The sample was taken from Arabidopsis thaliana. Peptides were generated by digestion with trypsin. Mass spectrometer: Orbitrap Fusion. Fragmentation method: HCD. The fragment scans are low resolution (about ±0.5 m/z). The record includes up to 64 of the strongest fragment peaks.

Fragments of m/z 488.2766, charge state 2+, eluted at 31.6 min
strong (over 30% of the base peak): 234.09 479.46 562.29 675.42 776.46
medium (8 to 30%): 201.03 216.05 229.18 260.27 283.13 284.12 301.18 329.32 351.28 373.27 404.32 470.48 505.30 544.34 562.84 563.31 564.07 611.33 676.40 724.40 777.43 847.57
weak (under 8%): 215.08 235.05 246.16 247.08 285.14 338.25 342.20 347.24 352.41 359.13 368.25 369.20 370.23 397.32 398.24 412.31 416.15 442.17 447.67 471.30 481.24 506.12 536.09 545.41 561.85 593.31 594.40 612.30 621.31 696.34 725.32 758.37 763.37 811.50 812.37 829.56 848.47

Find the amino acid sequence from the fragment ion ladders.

The precursor m/z of 488.2766 at charge 2+ translates to a neutral mass of 974.539 Da.

Reading the y ions from the C-terminus, with water plus a proton (19.018) as the start:
y2 234.09: +215.07 = a mass that would fit K/Q + S, or N + T
y3 347.24: +113.15 = L/I
y4 404.32: +57.08 = G
y5 505.30: +100.98 = T
y6 562.29: +56.99 = G
y7 675.42: +113.13 = L/I
y8 776.46: +101.04 = T
y9 847.57: +71.11 = A
Gap between the last y ion and the whole peptide (MH+): 127.98 = K/Q

The b series goes from the N-terminus, and its starting value is a proton (1.007):
b ion 301.18: +300.17 = a mass that would fit H + Y, or N + W
b ion 471.30: +170.12 = a mass that would fit A + V, or G + L/I

What the steps support is (K/Q)ATLGTGL[gap 215.07]; they leave the rest open. Any L could be I.

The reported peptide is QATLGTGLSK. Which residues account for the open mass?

SK accounts for the 215.07 gap (calc. 215.127).
The peptide's calculated mass is 974.540 Da.

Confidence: almost certain
Annotated peaks: {"y6": 562.29, "p-H2O^2": 479.46, "y8": 776.46, "y2": 234.09, "y7": 675.42, "y8 M+1": 777.43, "b7-H2O": 611.33, "b3-NH3": 284.12, "y4": 404.32, "y5": 505.30, "y6-H2O or a6": 544.34, "y9": 847.57, "y7 M+1": 676.40, "b3-H2O": 283.13, "y2-H2O": 216.05, "b3": 301.18, "b8-H2O": 724.40, "y3-H2O or y7-H2O^2": 329.32, "y8-H2O": 758.37, "y3": 347.24, "b9-H2O": 811.50, "y7^2": 338.25, "b5": 471.30, "b4-NH3": 397.32, "y9 M+1": 848.47}